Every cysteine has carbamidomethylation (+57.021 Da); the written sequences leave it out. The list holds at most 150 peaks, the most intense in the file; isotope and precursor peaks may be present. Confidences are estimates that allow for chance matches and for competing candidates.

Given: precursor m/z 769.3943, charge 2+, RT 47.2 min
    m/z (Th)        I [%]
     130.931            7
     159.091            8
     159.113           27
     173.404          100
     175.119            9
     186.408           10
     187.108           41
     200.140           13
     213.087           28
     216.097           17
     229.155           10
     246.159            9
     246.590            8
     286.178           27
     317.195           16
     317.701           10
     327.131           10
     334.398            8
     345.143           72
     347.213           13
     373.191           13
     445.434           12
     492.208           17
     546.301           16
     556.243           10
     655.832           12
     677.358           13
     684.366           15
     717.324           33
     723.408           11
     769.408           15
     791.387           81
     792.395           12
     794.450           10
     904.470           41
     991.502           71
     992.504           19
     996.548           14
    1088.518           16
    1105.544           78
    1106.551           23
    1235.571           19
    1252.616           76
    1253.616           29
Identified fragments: 175.119: y1+; 246.159: y2+; 317.195: y3+; 546.301: y5+; 791.387: y7+; 904.470: y8+; 991.502: y9+; 1105.544: y10+; 1252.616: y11+; 187.108: b2+; 286.178: b3+; 1088.518: y10-NH3+; 159.113: a2+; 792.395: y7+ isotope; 992.504: y9+ isotope; 1106.551: y10+ isotope; 1253.616: y11+ isotope
Peptide candidates:
#1 SVVFNSINMTQAAR 99%
Formula: C65H108N20O21S
Mass error: +1.4 ppm
Cleavages seen: 10 of 13
Neutral mass: 1536.774 Da
Residues whose order the peaks leave open: S1-V2, N8-M9, T10-Q11

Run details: Sample source (organism): Ferrimicrobium acidiphilum DSM 19497. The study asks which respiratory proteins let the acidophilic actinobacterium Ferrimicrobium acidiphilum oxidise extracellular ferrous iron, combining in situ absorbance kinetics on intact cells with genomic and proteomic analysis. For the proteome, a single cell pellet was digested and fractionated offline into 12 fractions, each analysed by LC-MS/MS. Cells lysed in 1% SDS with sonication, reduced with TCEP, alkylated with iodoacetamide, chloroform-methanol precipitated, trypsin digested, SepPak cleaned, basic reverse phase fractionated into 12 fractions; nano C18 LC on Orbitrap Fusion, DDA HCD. Experimental condition: strain: DSM 19497; material: cells. Digest: trypsin. Data were collected with HCD fragmentation on Orbitrap Fusion.